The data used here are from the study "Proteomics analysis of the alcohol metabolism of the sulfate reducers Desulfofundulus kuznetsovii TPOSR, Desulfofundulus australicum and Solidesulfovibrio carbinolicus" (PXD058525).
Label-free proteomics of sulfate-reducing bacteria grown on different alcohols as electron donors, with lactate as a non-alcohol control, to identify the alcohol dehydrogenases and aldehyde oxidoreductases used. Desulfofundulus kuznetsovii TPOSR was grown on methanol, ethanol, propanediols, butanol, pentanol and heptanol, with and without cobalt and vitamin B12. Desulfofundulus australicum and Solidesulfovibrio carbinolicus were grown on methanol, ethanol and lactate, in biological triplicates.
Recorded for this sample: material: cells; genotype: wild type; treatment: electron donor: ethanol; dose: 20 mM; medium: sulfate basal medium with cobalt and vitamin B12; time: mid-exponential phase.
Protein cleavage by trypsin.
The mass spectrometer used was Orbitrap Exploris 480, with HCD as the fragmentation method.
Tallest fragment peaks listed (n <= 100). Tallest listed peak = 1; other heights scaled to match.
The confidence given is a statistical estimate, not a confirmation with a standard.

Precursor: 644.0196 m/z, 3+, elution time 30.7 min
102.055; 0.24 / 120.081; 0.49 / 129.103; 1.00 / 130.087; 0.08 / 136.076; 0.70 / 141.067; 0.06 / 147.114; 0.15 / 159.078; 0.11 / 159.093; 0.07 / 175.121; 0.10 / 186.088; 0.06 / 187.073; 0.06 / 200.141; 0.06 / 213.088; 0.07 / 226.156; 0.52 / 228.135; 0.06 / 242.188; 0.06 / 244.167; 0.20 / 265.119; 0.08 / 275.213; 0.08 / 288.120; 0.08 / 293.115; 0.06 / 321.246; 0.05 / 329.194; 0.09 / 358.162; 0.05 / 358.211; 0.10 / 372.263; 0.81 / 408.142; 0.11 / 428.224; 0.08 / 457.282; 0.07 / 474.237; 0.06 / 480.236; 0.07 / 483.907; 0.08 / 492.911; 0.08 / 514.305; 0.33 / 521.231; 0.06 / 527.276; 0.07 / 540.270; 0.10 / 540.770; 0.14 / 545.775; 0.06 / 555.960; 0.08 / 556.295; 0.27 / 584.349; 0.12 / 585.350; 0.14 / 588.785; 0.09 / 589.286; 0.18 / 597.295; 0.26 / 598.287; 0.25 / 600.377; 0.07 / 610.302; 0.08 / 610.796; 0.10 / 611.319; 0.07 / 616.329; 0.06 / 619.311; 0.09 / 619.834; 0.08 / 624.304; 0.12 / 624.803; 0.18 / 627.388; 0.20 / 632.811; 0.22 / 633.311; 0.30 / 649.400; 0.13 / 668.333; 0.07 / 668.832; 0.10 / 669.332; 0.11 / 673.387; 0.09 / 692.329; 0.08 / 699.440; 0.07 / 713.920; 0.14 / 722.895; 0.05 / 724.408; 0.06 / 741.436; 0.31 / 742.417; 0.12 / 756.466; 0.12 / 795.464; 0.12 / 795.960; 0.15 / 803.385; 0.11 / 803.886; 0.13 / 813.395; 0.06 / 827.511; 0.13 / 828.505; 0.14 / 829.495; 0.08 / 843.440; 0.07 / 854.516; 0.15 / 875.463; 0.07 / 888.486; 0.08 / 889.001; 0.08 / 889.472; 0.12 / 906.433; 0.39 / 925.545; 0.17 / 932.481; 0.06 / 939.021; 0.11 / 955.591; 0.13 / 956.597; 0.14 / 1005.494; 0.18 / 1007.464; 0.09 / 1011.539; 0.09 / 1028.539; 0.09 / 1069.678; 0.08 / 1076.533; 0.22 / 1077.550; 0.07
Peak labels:
- 102.055: imm(E)
- 120.081: imm(F)
- 129.103: y1-H2O
- 130.087: y1-NH3
- 147.114: y1
- 200.141: b2
- 226.156: y2-H2O
- 244.167: y2
- 329.194: b3-H2O
- 358.211: y3
- 457.282: y4
- 514.305: y5
- 627.388: y6
- 692.329: b6
- 724.408: y7-NH3
- 741.436: y7
- 854.516: y8
- 906.433: b8
- 925.545: y9
- 1005.494: b9
- 1076.533: b10
Candidate sequences:
#1 AKFDETVDVALNLGVNPK - 0.99
Mods: none
Precursor error: +8.4 ppm
Share of listed intensity explained: 35%
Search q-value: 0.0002
Source protein: Large ribosomal subunit protein uL1 (rplA, A0A4P6HIM8)
Protein positions: 36-53
Measured neutral mass: 1929.037 Da
Residues whose order the peaks leave open: A1-K2, F3-T6, V7-D8